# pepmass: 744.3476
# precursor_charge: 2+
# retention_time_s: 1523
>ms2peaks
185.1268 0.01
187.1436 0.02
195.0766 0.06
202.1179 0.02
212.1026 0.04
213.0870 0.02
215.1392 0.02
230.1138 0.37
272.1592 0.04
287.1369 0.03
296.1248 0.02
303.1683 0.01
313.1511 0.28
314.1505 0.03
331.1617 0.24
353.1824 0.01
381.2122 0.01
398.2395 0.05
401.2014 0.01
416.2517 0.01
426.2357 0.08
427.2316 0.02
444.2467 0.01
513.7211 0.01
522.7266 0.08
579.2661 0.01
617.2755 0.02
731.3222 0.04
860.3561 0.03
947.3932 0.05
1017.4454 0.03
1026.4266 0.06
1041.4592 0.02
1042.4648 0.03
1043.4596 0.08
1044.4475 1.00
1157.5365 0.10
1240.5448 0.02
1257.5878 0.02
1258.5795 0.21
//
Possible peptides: {"TQTLPSENSEESR[Label:13C(6)15N(4)]": "firm"}
Formula: C52[13C]6H96N14[15N]4O27
Calculated monoisotopic mass: 1486.6775 Da
Precursor error: +2.1 ppm
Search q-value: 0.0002
From protein: Ribosomal oxygenase 1 (RIOX1, Q9H6W3)
Protein positions: 55-67
Measured neutral mass: 1486.681 Da
Stretches of unproven order: T1-Q2, S9-E10
Labelled peaks: 185.13 y1; 187.14 internal TL-CO; 202.12 a2; 212.10 b2-H2O; 213.09 b2-NH3; 215.14 internal TL; 230.11 b2; 272.16 y2; 303.17 a3; 313.15 b3-H2O; 331.16 b3; 401.20 y3; 416.25 a4; 426.24 b4-H2O; 444.25 b4; 513.72 y9-H2O^2; 522.73 y9^2; 579.27 y10^2; 617.28 y5; 731.32 y6; 860.36 y7; 947.39 y8; 1026.43 y9-H2O; 1044.45 y9; 1157.54 y10; 1258.58 y11

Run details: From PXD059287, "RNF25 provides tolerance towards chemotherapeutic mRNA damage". The sample originates from Homo sapiens. Recorded for this sample: strain: HAP1; material: cells; dose: 5 µM; time: 4 hours; extract: diGly (ubiquitin remnant) peptide enrichment. The enzyme used for digestion was trypsin. Acquisition: HCD on Q Exactive Plus.